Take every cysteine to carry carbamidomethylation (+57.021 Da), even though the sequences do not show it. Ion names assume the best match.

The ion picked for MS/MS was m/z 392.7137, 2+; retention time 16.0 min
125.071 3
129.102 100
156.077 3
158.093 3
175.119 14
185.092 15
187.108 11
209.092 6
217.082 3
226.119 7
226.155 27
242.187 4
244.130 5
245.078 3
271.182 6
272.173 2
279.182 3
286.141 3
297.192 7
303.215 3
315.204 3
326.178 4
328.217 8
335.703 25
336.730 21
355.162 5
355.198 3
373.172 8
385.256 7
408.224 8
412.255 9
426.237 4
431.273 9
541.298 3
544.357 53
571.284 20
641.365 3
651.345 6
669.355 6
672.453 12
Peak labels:
| m/z | ion |
|---|---|
| 187.108 | y2 |
| 315.204 | y3 |
| 412.255 | y4 |
| 541.298 | y5 |
| 244.130 | b2 |
| 373.172 | b3 |
| 669.355 | b6 |
| 297.192 | y3-H2O |
| 226.119 | b2-H2O |
| 355.162 | b3-H2O |
| 651.345 | b6-H2O |
| 326.178 | b6-H2O²⁺ |
| 641.365 | a6 |
Proposed sequence: DKEPKAP - good
Chemical formula: C34H57N9O12 | Explained intensity: 17% | Cleavages seen: 5 of 6 | Precursor neutral mass: 783.413 Da

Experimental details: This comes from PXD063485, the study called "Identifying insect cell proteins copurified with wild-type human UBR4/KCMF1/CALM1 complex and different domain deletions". Material from Trichoplusia ni was analysed. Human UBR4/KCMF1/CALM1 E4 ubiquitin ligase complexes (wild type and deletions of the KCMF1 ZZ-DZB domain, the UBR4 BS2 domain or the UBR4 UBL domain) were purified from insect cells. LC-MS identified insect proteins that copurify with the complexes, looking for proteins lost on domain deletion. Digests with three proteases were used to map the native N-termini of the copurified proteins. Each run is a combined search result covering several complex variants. Sample details: strain: High Five cells; material: purified recombinant human UBR4/KCMF1/CALM1 complex with copurified insect proteins; extract: HisTrap affinity and size-exclusion purification. Digest: Asp-N. MS2 spectra: HCD, acquired on Orbitrap Exploris 480.